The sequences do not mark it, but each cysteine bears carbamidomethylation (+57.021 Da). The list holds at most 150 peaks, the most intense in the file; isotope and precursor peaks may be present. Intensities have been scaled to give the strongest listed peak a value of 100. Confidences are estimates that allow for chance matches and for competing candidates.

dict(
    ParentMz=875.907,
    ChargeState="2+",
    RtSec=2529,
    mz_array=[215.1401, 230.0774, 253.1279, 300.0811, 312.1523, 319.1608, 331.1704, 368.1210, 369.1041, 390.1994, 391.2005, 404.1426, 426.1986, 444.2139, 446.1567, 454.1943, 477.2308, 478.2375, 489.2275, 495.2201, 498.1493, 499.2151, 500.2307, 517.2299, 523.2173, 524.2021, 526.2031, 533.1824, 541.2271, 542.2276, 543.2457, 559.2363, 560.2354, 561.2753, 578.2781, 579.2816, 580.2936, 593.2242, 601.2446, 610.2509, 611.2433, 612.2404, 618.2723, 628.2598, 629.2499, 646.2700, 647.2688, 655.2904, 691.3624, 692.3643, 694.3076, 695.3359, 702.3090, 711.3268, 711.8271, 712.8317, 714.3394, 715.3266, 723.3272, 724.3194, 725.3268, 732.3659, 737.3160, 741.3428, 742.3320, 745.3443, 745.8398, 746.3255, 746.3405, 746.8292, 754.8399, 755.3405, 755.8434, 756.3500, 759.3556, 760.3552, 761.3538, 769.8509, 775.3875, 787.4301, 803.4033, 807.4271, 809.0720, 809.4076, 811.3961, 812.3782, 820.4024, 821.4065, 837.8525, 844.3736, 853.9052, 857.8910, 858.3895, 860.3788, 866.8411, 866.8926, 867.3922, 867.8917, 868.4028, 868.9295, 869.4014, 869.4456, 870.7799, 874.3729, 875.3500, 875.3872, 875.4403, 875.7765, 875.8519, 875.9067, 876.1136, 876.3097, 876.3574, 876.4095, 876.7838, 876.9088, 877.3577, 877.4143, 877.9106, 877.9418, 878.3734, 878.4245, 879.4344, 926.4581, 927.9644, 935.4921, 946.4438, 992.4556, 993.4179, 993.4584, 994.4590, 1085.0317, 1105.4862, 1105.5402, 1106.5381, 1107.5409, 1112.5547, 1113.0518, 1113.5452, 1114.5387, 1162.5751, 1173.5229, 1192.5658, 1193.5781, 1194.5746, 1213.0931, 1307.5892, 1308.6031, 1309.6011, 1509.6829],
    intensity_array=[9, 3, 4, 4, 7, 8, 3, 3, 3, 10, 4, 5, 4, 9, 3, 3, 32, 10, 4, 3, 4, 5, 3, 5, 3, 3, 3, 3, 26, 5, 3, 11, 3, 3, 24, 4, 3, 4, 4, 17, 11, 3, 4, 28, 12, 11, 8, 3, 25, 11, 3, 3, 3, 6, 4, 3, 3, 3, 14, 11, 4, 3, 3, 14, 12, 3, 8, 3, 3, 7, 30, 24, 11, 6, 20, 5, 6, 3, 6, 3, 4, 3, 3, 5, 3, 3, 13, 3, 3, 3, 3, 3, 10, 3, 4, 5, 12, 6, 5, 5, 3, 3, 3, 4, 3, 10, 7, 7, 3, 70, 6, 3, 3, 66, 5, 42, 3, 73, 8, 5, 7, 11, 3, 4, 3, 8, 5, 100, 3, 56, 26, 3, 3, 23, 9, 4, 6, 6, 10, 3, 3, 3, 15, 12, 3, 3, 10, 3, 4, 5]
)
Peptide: EISNDSLN[+0.9840]GELTSAGDK (prob. 0.90)
Molecular formula: C70H115N19O33
Matched intensity: 58%
Bond coverage: 12 of 16
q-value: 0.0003
Neutral mass: 1749.799 Da
Residues the ladder does not order: E1-I2, N8-G9, G15-K17
Fragment ions: 215.14 (a2) | 230.08 (ND internal) | 312.15 (b3-H2O) | 319.16 (y3) | 390.20 (y4) | 391.20 (y4 13C) | 404.14 (SNDS internal) | 426.20 (b4-H2O) | 444.21 (b4) | 477.23 (y5) | 478.24 (y5 13C) | 541.23 (b5-H2O) | 542.23 (b5-H2O 13C) | 559.24 (b5) | 560.24 (b5 13C) | 578.28 (y6) | 579.28 (y6 13C) | 618.27 (a6) | 628.26 (b6-H2O) | 629.25 (b6-NH3) | 646.27 (b6) | 647.27 (b6 13C) | 691.36 (y7) | 692.36 (y7 13C) | 702.31 (y14-H2O²⁺) | 711.33 (y14²⁺) | 711.83 (y14²⁺ 13C) | 741.34 (b7-H2O) | 742.33 (b7-NH3) | 745.84 (y15-H2O²⁺) | 746.33 (y15-NH3²⁺) | 746.34 (y15-H2O²⁺ 13C) | 754.84 (y15²⁺) | 755.34 (y15²⁺ 13C) | 755.84 (y15²⁺ 13C2) | 756.35 (y15²⁺ 13C3) | 759.36 (b7) | 760.36 (b7 13C) | 820.40 (y8) | 821.41 (y8 13C) | 866.89 (precursor-H2O²⁺) | 867.39 (precursor-NH3²⁺) | 867.89 (precursor-NH3²⁺ 13C) | 875.91 (precursor²⁺) | 992.46 (y10) | 993.46 (y10 13C) | 994.46 (y10 13C2) | 1105.54 (y11) | 1106.54 (y11 13C) | 1107.54 (y11 13C2) | 1173.52 (b11) | 1192.57 (y12) | 1193.58 (y12 13C) | 1194.57 (y12 13C2) | 1307.59 (y13) | 1308.60 (y13 13C) | 1309.60 (y13 13C2)

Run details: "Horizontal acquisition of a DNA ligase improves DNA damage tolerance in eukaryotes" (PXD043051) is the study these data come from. Species: Adineta vaga. Conditions of this sample: material: whole animal soluble protein extract. Proteins were proteolysed with trypsin. The instrument was timsTOF Pro.